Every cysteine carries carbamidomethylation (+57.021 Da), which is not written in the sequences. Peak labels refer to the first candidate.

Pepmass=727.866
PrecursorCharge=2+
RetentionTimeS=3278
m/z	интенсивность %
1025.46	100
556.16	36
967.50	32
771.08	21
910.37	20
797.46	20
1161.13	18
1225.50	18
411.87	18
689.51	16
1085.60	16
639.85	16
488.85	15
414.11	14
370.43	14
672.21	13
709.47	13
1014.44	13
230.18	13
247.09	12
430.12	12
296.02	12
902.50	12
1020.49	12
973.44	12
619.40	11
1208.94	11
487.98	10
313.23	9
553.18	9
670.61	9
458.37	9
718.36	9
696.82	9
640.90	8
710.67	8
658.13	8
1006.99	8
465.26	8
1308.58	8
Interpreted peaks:
y4	556.16
y6	797.46
y7	910.37
y8	1025.46
y10	1225.50
b2	230.18
b4	430.12
b6	658.13
b7	771.08
b9	1014.44
b11	1308.58
Sequences that fit:
1) NDTVDILQDFFK (99%)
Mods: none; Molecular formula: C66H99N15O22; Calculated mass: 1453.7089 Da; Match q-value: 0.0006; From protein: 5-bromo-4-chloroindolyl phosphate hydrolysis protein (C8U37_101132, A0A2T5IR59); Observed mass: 1453.717 Da; Order not fixed by the main ion series: N1-D2, T3-V4

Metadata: The sample was sourced from Trichococcus patagoniensis. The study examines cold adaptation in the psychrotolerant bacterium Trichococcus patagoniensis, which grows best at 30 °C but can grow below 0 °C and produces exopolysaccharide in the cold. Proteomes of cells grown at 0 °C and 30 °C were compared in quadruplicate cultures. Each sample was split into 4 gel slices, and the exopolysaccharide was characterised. Recorded for this sample: strain: DSM 18806T; material: cells; treatment: growth at 0 °C; extract: French press lysate, in-gel tryptic digest; fraction: gel slice d. Digestion of the proteins employed trypsin. MS instrument: LTQ Orbitrap | fragmentation: CID. Expect fragment mass errors of up to 0.5 m/z.